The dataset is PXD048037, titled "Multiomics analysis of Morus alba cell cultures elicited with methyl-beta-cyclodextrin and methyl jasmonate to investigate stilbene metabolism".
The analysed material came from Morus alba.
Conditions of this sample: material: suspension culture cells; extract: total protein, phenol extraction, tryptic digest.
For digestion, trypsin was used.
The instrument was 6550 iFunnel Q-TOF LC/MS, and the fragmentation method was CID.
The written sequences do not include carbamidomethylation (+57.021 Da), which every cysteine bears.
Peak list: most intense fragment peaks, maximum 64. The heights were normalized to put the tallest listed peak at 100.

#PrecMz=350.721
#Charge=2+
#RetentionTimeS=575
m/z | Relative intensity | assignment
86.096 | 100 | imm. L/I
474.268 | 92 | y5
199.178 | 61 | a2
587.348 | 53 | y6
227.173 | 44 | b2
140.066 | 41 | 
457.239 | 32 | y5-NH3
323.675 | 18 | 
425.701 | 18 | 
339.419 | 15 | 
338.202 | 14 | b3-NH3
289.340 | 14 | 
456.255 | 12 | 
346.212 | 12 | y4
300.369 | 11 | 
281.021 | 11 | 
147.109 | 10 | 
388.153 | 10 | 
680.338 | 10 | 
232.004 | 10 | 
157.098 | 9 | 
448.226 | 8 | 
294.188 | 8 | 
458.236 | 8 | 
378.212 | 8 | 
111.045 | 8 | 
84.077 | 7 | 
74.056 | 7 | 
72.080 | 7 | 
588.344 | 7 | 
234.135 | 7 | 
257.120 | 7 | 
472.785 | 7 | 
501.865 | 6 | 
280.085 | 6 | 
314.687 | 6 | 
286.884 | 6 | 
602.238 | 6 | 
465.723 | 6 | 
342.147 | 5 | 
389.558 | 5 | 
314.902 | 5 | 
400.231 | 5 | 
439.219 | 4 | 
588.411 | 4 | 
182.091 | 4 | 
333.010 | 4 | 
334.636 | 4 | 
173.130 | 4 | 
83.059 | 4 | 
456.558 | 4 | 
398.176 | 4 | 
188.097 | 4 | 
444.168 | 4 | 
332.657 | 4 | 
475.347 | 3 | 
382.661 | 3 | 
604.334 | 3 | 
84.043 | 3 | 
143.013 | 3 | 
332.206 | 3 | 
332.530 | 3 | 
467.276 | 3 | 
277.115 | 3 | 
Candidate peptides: {"LIQAGAK": "75%"}
Observed mass: 699.427 Da